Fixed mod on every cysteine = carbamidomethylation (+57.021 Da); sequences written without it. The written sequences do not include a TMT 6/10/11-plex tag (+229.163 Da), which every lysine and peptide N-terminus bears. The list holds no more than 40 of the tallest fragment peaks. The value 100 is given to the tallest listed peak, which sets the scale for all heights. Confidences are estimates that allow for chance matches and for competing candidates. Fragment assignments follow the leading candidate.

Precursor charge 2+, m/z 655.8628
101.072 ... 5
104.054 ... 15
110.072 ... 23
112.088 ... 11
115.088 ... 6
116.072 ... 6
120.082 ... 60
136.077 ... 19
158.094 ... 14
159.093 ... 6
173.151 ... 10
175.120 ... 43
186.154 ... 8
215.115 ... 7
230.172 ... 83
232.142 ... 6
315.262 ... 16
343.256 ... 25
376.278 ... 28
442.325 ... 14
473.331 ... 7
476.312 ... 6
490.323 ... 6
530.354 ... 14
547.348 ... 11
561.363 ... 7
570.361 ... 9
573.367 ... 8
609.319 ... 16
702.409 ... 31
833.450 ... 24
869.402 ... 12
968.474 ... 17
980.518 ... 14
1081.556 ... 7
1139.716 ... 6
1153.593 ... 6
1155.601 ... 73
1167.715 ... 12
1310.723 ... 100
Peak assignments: Imm-M (104.054), Imm-R-NH3 (112.088), Imm-F (120.082), y1-NH3 (158.094), y1 (175.120), y2-NH3 (215.115), whole tag (230.172), y2 (232.142), a1 (315.262), b1 (343.256), b2 (442.325), b3 (573.367), y5 (609.319), b4 (702.409), b5 (833.450), y7 (869.402), y8 (968.474), b6 (980.518), parent (1310.723)
Proposed peptide: LVMEMFVGR
Confidence: confident
PTMs: only the fixed ones
Formula: C56[13C]4H100N13[15N]O14S2
Precursor error: +1.6 ppm
Cleavages seen: 8 of 8
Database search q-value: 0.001
Protein: GMP synthase [glutamine-hydrolyzing] (guaA, Q0KA43)
Location: 267-275
Organism: Cupriavidus necator
Neutral mass: 1309.711 Da
Order taken from the database: none

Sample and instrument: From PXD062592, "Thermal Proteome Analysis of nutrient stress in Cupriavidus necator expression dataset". The sample originates from Cupriavidus necator H16. Recorded for this sample: strain: H16; material: cells. Protein digestion was performed with trypsin. Acquired on Q Exactive. These are deconvoluted peaks, so an ion of higher charge, the precursor included, can appear at its 1+ m/z.